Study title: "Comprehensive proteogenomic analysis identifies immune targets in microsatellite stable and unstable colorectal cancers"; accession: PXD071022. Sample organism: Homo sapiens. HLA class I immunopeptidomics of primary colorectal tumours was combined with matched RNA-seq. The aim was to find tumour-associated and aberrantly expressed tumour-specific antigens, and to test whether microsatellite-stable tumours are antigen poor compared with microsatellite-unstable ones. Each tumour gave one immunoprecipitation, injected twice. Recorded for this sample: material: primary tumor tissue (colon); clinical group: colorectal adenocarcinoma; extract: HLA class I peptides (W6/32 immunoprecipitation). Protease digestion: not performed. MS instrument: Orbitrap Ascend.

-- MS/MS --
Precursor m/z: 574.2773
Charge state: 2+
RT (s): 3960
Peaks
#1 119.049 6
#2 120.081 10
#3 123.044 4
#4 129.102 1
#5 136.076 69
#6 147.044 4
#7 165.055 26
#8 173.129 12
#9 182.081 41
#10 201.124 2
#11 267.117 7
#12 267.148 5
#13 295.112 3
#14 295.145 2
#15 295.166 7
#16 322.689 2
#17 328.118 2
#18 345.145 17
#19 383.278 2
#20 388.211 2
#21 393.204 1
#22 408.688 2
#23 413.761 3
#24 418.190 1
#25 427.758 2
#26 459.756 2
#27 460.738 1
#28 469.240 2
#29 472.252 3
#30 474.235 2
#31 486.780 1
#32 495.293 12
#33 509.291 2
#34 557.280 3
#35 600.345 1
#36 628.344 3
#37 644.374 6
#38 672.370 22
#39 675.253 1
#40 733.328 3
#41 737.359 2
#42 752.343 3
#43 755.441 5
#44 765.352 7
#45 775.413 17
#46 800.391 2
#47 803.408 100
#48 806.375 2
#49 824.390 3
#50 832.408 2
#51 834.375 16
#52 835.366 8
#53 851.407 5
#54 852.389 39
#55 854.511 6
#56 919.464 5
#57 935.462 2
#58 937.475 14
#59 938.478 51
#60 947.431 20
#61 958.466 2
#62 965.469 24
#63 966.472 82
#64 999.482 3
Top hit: SIDRTVMYY
P(correct): 99%
Molecular formula: C51H78N12O16S
Monoisotopic mass: 1146.5379 Da
Mass error: +1.8 ppm
Explained intensity: 64%
Bond coverage: 6 of 8
Source protein: Amino acid transporter heavy chain SLC3A1 (SLC3A1, Q07837)
Species: Homo sapiens
Order not shown by the fragments: S1-I2, T5-V6
Peaks accounted for: 182.081 (y1); 345.145 (y2); 832.408 (y6); 947.431 (y7); 201.124 (b2); 472.252 (b4); 672.370 (b6); 803.408 (b7); 966.472 (b8); 393.204 (b7-H2O++); 173.129 (a2); 644.374 (a6); 775.413 (a7); 938.478 (a8); 267.117 (internal MY-CO); 295.112 (internal MY); 136.076 (immonium Y)